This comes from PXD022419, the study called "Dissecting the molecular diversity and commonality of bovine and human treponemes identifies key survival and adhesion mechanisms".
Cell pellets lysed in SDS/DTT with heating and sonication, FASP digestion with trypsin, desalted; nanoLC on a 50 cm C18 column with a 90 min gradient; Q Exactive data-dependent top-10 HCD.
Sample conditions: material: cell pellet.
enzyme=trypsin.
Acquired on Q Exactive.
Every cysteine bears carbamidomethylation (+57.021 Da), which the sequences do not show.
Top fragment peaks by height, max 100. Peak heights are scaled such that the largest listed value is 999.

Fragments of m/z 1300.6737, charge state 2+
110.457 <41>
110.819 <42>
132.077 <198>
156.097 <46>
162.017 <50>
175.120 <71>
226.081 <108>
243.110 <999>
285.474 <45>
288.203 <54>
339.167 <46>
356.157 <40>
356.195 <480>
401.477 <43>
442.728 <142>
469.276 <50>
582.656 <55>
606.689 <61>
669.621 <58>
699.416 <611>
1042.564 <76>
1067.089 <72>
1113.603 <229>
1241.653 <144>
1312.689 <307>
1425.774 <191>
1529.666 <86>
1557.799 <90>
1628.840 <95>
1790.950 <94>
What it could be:
1. NQILMQSGTAMLAQANTQPQSVIR (very likely, 90%)
Chemical formula: C108H186N34O36S2 | Mass error: +4.5 ppm | Protein: Flagellin (HMPREF9195_00385, A0AA87NND2)
Identified fragments: y1 175.120 | b2-NH3 226.081 | b2 243.110 | y2 288.203 | b3-NH3 339.167 | b3 356.195 | b4 469.276 | y6 699.416 | y9 1042.564 | y10 1113.603 | y11 1241.653 | y12 1312.689 | y13 1425.774